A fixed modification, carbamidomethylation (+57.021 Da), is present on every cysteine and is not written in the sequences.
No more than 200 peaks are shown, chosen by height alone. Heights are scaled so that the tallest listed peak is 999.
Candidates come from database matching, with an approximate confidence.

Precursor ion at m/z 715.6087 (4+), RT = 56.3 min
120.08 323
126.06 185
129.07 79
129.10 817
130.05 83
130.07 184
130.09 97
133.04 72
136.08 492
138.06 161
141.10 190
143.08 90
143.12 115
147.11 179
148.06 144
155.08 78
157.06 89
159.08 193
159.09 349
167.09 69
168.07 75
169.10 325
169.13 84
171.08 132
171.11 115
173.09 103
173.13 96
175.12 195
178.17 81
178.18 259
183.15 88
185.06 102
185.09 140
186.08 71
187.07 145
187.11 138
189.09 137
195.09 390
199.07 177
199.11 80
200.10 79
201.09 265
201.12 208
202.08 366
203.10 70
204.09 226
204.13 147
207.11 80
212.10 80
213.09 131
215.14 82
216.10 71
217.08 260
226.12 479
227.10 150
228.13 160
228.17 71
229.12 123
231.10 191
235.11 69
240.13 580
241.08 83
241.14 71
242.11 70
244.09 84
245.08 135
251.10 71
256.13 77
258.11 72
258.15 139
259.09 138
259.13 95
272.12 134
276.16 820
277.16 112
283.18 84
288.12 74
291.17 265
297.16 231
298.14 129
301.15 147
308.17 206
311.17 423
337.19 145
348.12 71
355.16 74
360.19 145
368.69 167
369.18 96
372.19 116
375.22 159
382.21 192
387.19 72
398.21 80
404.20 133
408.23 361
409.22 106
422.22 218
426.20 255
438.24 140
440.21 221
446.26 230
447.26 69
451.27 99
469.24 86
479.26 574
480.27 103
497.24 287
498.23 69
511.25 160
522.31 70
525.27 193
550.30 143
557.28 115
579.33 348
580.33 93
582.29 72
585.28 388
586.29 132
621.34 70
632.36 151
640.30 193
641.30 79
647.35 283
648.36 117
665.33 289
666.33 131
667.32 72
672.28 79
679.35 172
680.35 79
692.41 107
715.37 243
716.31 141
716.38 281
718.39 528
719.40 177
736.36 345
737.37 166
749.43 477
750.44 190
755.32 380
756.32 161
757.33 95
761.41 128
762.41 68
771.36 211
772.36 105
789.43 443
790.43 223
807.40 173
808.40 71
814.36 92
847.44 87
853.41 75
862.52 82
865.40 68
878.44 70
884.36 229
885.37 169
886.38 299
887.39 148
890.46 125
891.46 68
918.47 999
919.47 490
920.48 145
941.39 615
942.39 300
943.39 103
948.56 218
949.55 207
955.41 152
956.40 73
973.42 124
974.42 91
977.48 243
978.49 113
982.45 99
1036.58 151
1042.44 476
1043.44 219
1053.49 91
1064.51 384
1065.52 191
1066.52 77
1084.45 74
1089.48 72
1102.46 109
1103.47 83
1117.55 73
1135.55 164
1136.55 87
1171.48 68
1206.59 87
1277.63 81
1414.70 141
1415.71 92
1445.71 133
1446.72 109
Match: APAPAAPAAAEPQAEAPAAAASSEQ[Deamidated]SVAVKE
Confidence: confident
PTMs: deamidation on Q25 | Elemental formula: C122H195N33O46 | Calculated mass: 2858.3934 Da | Matched intensity: 36% | Protein: Brain acid soluble protein 1 (Basp1, Q91XV3) | Position in protein: 196-226 | Species: Mus musculus | Neutral mass: 2858.406 Da | Order not shown by the fragments: A1-P2, P7-A8, P12-A16, P17-A18, S23-E24, S26-V27
Labelled peaks: 918.47 -> b11; 276.16 -> y2; 240.13 -> b3; 479.26 -> b6; 718.39 -> b9; 919.47 -> b11 isotope; 789.43 -> b10; 311.17 -> APAA internal; 1064.51 -> y10; 408.23 -> b5; 169.10 -> b2; 497.24 -> PQAEA internal; 647.35 -> b8; 426.20 -> AEPQ internal; 977.48 -> y9; 297.16 -> PQA internal; 446.26 -> y4; 790.43 -> b10 isotope; 440.21 -> PAAAE internal; 308.17 -> y6-NH3^2+; 382.21 -> PAAAA internal; 1065.52 -> y10 isotope; 141.10 -> a2; 719.40 -> b9 isotope; 1135.55 -> y11; 375.22 -> y3; 632.36 -> y6; 301.15 -> AAAS internal; 337.19 -> b4; 920.48 -> b11 2nd isotope; 148.06 -> y1; 1414.70 -> b16; 258.15 -> y2-H2O; 272.12 -> AAE internal; 1445.71 -> y15; 298.14 -> AEP internal; 761.41 -> y7; 648.36 -> b8 isotope; 978.49 -> y9 isotope; 277.16 -> y2 isotope; 1446.72 -> y15 isotope; 480.27 -> b6 isotope; 451.27 -> a6; 369.18 -> AAEP internal; 259.13 -> y2-NH3; 1415.71 -> b16 isotope; 1206.59 -> y12; 1136.55 -> y11 isotope; 469.24 -> PAAAAS internal; 130.05 -> y1-H2O; 1277.63 -> y13; 1066.52 -> y10 2nd isotope; 355.16 -> EPQ internal; 1117.55 -> y11-H2O; 387.19 -> Q[Deamidated]SVA internal; 241.14 -> b3 isotope; 447.26 -> y4 isotope; 762.41 -> y7 isotope

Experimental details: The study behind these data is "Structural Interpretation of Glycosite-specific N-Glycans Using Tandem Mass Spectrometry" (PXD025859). Recorded for this sample: organism: Mus musculus; material: brain; treatment: sialidase. Enzyme used for proteolysis: trypsin. Measured on Orbitrap Fusion Lumos (HCD).